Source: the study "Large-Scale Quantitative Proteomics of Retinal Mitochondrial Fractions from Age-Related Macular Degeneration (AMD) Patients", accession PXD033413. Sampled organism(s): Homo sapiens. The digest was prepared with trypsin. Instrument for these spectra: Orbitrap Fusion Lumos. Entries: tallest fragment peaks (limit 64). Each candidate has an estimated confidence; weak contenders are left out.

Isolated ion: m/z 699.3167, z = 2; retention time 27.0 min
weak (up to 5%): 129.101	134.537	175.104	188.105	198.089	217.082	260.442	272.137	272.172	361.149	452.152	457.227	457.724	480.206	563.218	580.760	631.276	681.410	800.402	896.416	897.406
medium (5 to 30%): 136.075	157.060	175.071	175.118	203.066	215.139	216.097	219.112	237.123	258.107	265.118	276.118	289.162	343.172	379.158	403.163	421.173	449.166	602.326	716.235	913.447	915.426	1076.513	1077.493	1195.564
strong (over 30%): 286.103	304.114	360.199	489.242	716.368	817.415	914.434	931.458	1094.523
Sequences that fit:
1. SDTYNTNIEANR (prob. 99%)
Modifications: none | Formula: C56H88N18O24 | Mass error: -2.2 ppm | Share of listed intensity explained: 87% | Taxon: Homo sapiens | Order not shown by the fragments: S1-D2
Annotated peaks:
mz,ion
136.075,imm. Y
175.071,a2
175.118,y1
188.105,int(NT-CO)
198.089,int(NT-H2O)
203.066,b2
216.097,int(NT)
217.082,int(DT)
237.123,int(TY-CO)
265.118,int(TY)
272.137,y2-NH3
276.118,a3
286.103,b3-H2O
289.162,y2
304.114,b3
343.172,y3-NH3
360.199,y3
361.149,int(TYN-H2O)
379.158,int(TYN)
449.166,b4-H2O
457.227,y8-H2O^2+
457.724,y8-NH3^2+
480.206,int(TYNT)
489.242,y4
602.326,y5
716.368,y6
817.415,y7
913.447,y8-H2O
914.434,y8-NH3
931.458,y8
1076.513,y9-H2O
1077.493,y9-NH3
1094.523,y9
1195.564,y10